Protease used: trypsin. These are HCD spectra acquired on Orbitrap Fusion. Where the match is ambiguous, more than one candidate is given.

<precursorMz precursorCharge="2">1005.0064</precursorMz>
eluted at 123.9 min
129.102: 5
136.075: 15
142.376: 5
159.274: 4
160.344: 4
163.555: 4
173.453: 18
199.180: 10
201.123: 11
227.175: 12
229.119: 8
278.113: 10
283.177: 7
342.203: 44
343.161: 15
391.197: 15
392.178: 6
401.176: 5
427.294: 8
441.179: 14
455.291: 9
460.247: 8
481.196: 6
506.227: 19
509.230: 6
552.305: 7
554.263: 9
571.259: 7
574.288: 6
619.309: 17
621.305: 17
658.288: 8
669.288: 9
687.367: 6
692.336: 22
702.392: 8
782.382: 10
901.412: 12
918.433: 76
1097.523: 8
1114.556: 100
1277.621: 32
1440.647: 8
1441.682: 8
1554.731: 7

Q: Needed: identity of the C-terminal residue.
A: Lysine (K)

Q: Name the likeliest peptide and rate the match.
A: IIDINYYPVPEAC[Carbamidomethyl]LSNK (prob. 0.99)

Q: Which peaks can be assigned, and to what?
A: 129.102: y1-H2O, 136.075: imm. Y, 199.180: a2, 201.123: LS internal, 227.175: b2, 229.119: ID internal, 278.113: NY internal, 342.203: b3, 343.161: DIN internal, 391.197: INY internal, 427.294: a4, 441.179: NYY internal, 455.291: b4, 506.227: DINY internal, 552.305: b5-NH3, 554.263: INYY internal, 571.259: PEAC[Carbamidomethyl]L internal, 621.305: y5, 658.288: PEAC[Carbamidomethyl]LS internal, 692.336: y6, 901.412: y8-NH3, 918.433: y8, 1097.523: y10-NH3, 1114.556: y10, 1277.621: y11, 1554.731: y13

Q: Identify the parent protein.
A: Ribonucleoside-diphosphate reductase large subunit (RRM1, P23921), residues 480 to 496.

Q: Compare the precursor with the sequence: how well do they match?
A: The calculated m/z equals 1005.0061; accordingly, the error equals +0.3 ppm.

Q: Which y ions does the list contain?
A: y5, y6, y8, y10, y11 and y13.